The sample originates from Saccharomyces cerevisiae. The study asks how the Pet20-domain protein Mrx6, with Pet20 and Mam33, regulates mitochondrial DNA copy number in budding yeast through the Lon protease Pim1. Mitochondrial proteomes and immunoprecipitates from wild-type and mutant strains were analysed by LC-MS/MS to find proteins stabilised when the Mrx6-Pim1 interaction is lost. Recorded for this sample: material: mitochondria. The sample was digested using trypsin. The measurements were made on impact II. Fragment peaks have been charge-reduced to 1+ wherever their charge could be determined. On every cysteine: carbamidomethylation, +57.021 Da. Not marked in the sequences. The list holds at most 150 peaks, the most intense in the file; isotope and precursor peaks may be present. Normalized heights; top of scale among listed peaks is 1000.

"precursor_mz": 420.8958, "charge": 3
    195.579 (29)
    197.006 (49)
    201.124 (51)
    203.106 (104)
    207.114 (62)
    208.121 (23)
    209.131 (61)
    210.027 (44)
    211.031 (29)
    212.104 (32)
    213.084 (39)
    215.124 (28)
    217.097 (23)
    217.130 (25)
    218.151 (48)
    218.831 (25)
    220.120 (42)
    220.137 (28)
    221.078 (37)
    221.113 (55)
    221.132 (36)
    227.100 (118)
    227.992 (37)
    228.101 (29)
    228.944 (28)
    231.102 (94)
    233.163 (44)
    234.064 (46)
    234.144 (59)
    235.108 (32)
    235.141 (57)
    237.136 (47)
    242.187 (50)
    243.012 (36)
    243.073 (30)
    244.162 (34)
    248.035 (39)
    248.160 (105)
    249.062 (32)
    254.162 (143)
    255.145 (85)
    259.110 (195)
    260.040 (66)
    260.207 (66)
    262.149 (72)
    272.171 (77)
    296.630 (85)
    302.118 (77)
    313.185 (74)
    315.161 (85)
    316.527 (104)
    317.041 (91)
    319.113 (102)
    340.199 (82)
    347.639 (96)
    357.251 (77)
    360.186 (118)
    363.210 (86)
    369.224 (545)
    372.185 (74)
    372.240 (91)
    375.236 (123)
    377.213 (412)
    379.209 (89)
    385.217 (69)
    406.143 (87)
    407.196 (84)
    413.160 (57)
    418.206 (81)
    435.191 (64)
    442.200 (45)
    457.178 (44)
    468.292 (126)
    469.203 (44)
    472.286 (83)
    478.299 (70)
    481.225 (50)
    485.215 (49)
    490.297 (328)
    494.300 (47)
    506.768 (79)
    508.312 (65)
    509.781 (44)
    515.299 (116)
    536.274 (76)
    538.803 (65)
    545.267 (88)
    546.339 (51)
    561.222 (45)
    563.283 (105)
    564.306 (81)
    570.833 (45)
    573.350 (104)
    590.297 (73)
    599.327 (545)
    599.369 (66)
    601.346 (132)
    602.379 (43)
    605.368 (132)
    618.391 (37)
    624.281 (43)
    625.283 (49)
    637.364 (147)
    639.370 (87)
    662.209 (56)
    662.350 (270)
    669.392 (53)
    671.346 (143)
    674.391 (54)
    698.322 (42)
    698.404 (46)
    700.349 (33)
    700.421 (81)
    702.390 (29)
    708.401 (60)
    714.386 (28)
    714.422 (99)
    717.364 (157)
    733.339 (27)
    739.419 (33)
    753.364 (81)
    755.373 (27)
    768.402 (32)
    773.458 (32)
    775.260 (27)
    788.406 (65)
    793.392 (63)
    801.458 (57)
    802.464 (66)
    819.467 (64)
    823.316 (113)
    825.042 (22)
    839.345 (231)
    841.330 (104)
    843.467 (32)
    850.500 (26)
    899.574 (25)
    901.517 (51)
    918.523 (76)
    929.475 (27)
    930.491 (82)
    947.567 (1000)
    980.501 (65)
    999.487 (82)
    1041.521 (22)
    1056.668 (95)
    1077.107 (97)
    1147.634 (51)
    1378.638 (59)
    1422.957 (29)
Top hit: KPSSYVMVPRP
Confidence in the match: near certain
Other candidates: none
Precursor error: -3.2 ppm
Explained intensity: 19%
From protein: Large ribosomal subunit protein bL17m (MRPL8, P22353)
Measured neutral mass: 1259.666 Da
Fragment annotation: b2-NH3 at 209.131; y2-H2O at 254.162; y2-NH3 at 255.145; y2 at 272.171; b3 at 313.185; y3 at 369.224; y4 at 468.292; b5-H2O at 545.267; b5 at 563.283; b10-H2O^2 at 564.306; y5 at 599.327; b6 at 662.350; y6 at 698.404; b7 at 793.392; y8-H2O at 930.491